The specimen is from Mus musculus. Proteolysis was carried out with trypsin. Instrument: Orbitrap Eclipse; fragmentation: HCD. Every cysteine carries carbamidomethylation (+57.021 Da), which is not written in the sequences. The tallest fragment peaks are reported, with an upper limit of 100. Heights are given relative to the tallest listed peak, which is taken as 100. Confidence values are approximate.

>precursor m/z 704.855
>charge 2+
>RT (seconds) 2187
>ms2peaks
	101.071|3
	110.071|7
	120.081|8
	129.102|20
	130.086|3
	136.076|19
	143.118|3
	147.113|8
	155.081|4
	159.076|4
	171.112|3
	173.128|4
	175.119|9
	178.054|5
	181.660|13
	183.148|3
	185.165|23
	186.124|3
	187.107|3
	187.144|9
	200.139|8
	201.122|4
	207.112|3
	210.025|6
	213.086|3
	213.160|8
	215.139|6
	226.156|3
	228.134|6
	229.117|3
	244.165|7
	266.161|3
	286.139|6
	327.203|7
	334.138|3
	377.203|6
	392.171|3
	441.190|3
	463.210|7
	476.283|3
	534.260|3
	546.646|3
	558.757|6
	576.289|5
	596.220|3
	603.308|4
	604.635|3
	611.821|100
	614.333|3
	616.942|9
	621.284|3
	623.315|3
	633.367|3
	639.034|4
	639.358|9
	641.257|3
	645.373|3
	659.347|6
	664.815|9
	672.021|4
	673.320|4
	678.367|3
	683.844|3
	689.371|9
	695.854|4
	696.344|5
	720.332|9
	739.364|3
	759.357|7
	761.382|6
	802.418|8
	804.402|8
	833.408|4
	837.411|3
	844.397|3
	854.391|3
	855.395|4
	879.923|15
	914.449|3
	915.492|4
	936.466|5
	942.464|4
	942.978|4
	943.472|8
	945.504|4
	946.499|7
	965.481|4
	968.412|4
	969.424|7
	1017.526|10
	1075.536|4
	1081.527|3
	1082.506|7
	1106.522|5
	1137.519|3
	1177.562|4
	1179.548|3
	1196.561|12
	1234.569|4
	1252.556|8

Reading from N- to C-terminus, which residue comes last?
That is arginine (R).

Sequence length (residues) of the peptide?
It has 12 residues.

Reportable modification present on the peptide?
No, none to report.

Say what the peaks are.
  175.119 y1+ +R
  392.171 y3+ +CG
  463.210 y4+ +A
  576.289 y5+ +L
  689.371 y6+ +I
  804.402 y7+ +D
  611.821 y10++ +VYR
  286.139 b3+ +ADV
  720.332 b6+ +YRD
  833.408 b7+ +I
  946.499 b8+ +L
  1017.526 b9+ +A
  1177.562 b10+ +C
  1234.569 b11+ +G
  943.472 y8-NH3+
  1106.522 y9-NH3+
  603.308 y10-NH3++
  159.076 a2+
  695.854 parent-H2O++
  696.344 parent-NH3++
  136.076 imm. Y

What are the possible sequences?
1. ADVYRDILACGR [near certain]
Likely co-fragmented peptide: VINLNDNTFTEK [z=2] - y1+ 147.113, b2+ 213.160, b3+ 327.203, y3+ 377.203, y6+ 739.364, y7+ 854.391